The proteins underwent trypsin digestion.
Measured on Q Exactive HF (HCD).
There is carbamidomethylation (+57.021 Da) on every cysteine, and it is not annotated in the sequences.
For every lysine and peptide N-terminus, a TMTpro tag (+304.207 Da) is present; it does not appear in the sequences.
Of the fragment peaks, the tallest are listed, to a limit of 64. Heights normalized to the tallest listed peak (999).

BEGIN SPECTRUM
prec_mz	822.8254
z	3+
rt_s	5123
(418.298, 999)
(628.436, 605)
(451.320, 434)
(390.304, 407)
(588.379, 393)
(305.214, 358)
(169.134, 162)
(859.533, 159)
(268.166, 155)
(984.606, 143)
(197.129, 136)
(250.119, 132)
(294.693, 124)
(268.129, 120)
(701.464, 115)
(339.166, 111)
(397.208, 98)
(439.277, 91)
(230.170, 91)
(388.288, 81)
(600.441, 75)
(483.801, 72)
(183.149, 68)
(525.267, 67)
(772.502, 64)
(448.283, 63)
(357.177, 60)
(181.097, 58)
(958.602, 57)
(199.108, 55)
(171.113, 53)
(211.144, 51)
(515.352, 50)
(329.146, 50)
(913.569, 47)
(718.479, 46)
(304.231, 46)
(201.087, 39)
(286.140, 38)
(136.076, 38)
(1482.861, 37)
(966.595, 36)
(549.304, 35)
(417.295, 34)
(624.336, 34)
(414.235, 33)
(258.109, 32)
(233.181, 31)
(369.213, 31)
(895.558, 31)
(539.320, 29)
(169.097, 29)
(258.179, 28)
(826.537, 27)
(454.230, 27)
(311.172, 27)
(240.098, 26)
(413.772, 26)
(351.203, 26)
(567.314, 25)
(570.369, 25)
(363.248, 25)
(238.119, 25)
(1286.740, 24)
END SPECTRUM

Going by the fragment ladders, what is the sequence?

Converting the precursor at m/z 822.8254 (3+) to neutral mass gives 2465.454 Da.

y series from the C-terminal end, starting value H2O + H+ (19.018):
y1 451.320: +432.302 = K(+304.21)
y2 588.379: +137.059 = H
y3 701.464: +113.085 = L/I
y4 772.502: +71.038 = A
y5 859.533: +87.031 = S
y6 958.602: +99.069 = V
y(n) 1286.740: +328.138 = an unresolved gap
y(n) 1482.861: +196.121 = a gap that may be P + V (this step gives no order)
Last y ion to MH+: 983.60 = an unresolved gap

b ladder, read from the N-terminal end, beginning with a proton (1.007):
b1 418.298: +417.291 = L/I with the terminal +304.21
b2 515.352: +97.054 = P
b3 628.436: +113.084 = L/I
b5 826.537: +198.101 = a gap that may be P + T (this step gives no order)
b6 913.569: +87.032 = S
b7 984.606: +71.037 = A

Sequence with mass gaps: LPL[198.101]SA[196.121][328.138]VSALHK. Leu and Ile weigh the same, so both are written L.

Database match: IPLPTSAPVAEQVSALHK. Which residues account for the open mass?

PT weighs 198.100, for the gap of 198.101.
PV weighs 196.121, for the gap of 196.121.
AEQ weighs 328.138, for the gap of 328.138.
The peptide's calculated mass is 2465.450 Da.

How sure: secure, 99%
Matched peaks:
AP internal: 169.097
PV-CO internal: 169.134
VA internal: 171.113
PT-H2O internal: 181.097
PL-CO internal: 183.149
PV internal: 197.129
PT internal: 199.108
AE internal: 201.087
PL internal: 211.144
EQ-H2O internal: 240.098
EQ internal: 258.109
PTS-H2O internal: 268.129
APV internal: 268.166
PTS internal: 286.140
y(2)^2: 294.693
cleaved tag: 305.214
AEQ internal: 329.146
EQV-H2O internal: 339.166
EQV internal: 357.177
a(1): 390.304
PVAE internal: 397.208
b(1): 418.298
y(1): 451.320
PTSAP internal: 454.230
b(2): 515.352
PVAEQ internal: 525.267
PLPTSA internal: 567.314
y(2)-H2O: 570.369
y(2): 588.379
a(3): 600.441
PVAEQV internal: 624.336
b(3): 628.436
y(3): 701.464
y(4): 772.502
b(5): 826.537
y(5): 859.533
b(6)-H2O: 895.558
b(6): 913.569
y(6): 958.602
b(7)-H2O: 966.595
b(7): 984.606
y(9): 1286.740
y(11): 1482.861